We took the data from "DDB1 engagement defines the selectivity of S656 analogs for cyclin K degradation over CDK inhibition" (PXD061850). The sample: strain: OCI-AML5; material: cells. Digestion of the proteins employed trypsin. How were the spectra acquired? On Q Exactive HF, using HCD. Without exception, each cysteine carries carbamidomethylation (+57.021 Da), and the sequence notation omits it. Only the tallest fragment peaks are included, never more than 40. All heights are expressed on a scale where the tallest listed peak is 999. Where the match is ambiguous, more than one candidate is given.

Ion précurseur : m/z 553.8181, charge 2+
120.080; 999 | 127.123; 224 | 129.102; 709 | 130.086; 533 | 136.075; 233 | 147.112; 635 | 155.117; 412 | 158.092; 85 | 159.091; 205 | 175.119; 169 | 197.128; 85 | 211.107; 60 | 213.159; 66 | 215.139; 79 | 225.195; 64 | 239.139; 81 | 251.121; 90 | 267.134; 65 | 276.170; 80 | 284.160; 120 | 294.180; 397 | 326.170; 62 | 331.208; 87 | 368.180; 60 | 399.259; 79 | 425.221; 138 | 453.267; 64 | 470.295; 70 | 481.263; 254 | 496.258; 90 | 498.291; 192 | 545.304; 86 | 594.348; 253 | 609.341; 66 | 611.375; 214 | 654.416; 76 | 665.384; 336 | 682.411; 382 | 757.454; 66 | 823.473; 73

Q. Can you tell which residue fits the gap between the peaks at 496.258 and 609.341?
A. Difference 113.083, in line with leucine or isoleucine (L/I) (residue mass 113.084).

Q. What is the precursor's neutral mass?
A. From (m/z − 1.00728) × 2 we get 1105.622 Da.

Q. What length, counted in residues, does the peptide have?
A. Its length is 9 residues.

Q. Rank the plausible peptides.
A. {"[+26.0157]-KETLLAMFK": 0.90}

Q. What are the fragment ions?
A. y1 147.112, y2 294.180, y3 425.221, y4 496.258, y5 609.341, y7 823.473, b1 155.117, b2 284.160, b4 498.291, b5 611.375, b6 682.411, y1-H2O 129.102, y1-NH3 130.086, y2-H2O 276.170, b2-NH3 267.134, b3-NH3 368.180, b4-NH3 481.263, b5-NH3 594.348, b6-NH3 665.384, a1 127.123, a4 470.295, a6 654.416, prec-NH3++ 545.304, int TL-H2O 197.128, int TL 215.139, int TLLA 399.259, Imm-F 120.080